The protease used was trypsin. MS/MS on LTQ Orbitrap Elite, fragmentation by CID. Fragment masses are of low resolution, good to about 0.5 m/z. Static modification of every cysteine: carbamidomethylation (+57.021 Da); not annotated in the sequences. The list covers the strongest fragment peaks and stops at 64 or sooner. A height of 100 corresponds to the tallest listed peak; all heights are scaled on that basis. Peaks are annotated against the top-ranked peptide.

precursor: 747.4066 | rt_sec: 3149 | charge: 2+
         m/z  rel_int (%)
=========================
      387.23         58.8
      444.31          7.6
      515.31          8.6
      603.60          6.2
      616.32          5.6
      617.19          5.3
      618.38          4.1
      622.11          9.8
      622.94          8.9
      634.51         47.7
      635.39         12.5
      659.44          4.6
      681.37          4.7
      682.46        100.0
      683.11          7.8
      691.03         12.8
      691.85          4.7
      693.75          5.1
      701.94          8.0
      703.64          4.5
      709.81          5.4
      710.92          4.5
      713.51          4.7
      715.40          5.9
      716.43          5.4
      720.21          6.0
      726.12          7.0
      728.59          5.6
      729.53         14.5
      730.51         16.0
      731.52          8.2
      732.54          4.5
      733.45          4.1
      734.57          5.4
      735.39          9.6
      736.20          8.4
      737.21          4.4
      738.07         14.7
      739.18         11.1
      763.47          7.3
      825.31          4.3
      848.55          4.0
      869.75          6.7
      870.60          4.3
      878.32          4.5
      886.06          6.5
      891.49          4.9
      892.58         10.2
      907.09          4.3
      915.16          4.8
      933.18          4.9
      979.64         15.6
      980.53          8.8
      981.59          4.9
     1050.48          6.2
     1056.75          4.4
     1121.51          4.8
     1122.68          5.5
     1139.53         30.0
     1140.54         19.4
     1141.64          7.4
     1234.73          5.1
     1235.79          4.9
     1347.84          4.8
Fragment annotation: 444.31 (y4) | 616.32 (y6) | 763.47 (y7) | 892.58 (y8) | 979.64 (y9) | 1139.53 (y10) | 634.51 (y11^2) | 691.03 (y12^2) | 515.31 (b4) | 1050.48 (b9) | 1234.73 (b11) | 1347.84 (b12) | 713.51 (b6-H2O) | 980.53 (y9 13C) | 1140.54 (y10 13C) | 1235.79 (b11 13C)
Putative IDs:
  LLKCSEFGDAIIK (confidence 0.99)
Modifications: only the fixed ones
Chemical formula: C67H112N16O20S
Theoretical neutral mass: 1492.7960 Da
Mass error: +1.8 ppm
Intensity explained: 30%
Cleavages seen: 10 of 12
Observed mass: 1492.799 Da